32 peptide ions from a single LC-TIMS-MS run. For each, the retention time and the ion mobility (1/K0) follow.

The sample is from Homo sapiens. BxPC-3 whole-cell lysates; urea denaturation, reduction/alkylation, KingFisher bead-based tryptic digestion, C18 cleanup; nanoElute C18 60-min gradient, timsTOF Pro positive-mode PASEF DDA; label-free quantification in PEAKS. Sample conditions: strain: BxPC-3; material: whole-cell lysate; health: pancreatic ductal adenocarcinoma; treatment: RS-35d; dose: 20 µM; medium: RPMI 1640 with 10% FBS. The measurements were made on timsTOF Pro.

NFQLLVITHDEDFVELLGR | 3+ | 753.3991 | 58.8 min | 1.003
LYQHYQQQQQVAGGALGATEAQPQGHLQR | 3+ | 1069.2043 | 25.2 min | 1.219
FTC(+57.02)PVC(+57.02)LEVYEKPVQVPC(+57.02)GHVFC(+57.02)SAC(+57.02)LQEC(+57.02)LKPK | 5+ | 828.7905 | 41.7 min | 1.046
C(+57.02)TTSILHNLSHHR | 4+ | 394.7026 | 16.8 min | 0.721
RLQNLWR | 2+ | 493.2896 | 22.0 min | 0.839
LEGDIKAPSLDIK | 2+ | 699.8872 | 31.8 min | 1.006
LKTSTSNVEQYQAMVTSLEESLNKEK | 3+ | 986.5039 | 44.1 min | 1.170
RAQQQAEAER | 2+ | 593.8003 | 6.3 min | 0.903
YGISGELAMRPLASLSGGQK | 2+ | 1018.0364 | 39.8 min | 1.224
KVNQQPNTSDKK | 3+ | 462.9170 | 5.0 min | 0.743
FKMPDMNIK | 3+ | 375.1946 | 31.2 min | 0.758
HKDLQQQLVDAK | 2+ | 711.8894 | 17.9 min | 1.008
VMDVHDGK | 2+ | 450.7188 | 10.0 min | 0.799
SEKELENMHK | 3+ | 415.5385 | 8.0 min | 0.709
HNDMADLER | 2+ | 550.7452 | 17.0 min | 0.859
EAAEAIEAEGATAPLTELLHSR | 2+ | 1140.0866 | 45.0 min | 1.287
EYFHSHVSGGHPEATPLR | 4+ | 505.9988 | 19.7 min | 0.879
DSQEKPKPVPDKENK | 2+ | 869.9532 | 7.2 min | 1.062
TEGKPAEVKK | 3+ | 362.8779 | 5.8 min | 0.676
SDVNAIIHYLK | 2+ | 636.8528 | 35.7 min | 0.994
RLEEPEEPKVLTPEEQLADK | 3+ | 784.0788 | 29.9 min | 0.938
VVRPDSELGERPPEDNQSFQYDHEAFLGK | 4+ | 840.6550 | 32.2 min | 1.011
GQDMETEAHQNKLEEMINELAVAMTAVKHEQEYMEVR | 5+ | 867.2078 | 55.4 min | 1.041
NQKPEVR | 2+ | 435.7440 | 7.1 min | 0.815
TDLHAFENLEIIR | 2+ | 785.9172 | 41.7 min | 1.043
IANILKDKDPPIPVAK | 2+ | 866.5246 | 30.1 min | 1.130
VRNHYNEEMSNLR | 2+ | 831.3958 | 16.3 min | 1.061
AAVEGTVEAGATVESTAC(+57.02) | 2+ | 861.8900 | 58.5 min | 1.057
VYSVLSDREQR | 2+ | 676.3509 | 19.8 min | 0.995
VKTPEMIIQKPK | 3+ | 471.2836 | 21.0 min | 0.771
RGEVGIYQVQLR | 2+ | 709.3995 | 28.5 min | 0.995
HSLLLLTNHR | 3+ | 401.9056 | 21.7 min | 0.751